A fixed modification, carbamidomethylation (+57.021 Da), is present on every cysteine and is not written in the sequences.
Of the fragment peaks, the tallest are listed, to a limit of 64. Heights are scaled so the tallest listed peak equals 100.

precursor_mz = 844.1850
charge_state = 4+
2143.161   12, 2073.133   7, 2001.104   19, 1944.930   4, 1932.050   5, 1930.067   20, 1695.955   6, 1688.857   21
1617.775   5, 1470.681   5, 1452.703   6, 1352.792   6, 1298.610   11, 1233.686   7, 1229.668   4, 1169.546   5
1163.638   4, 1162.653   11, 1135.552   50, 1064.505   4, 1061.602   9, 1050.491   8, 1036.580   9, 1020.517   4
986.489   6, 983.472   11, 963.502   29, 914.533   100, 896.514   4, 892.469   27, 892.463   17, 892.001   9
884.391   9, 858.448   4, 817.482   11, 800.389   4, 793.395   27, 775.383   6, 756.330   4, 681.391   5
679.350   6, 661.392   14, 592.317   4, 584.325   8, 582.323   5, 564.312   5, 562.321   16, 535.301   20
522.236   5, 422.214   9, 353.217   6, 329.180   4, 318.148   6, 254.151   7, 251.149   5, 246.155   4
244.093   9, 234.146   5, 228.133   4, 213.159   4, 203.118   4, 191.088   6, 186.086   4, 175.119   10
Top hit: HLYAVSETSDGAAAAFSLTEHGPRPLGAPVPVR
Posterior probability: 0.90
Elemental formula: C150H233N43O46 | Calculated mass: 3372.7215 Da | Mass error: -3.1 ppm | Matched intensity: 17% | Bonds covered: 12 of 32 | Source protein: 6-phosphogluconolactonase (pgl1, A0ABY3YUQ4) | Location: 58-90 | Observed mass: 3372.711 Da | Order not shown by the fragments: H1-L2, Y3-V5, S6-E7, T8-A12, L18-E20, H21-P29, V30-V32
Identified fragments: 175.119 = y1+, 251.149 = b2+, 584.325 = b5+, 800.389 = b7+, 892.001 = y17++, 1036.580 = y20++, 1352.792 = y13+, 1452.703 = b29++, 1695.955 = y16+, 1930.067 = y18+, 2001.104 = y19+, 2143.161 = y21+

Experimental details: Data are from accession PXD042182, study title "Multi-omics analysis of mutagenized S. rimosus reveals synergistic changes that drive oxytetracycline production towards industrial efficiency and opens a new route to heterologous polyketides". Derived from Streptomyces rimosus subsp. rimosus. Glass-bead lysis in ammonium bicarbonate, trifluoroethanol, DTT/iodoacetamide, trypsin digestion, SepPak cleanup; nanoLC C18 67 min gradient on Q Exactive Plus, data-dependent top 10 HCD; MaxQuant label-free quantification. Sample conditions: material: cells. Protease: trypsin. These are deconvoluted peaks, so an ion of higher charge, the precursor included, can appear at its 1+ m/z.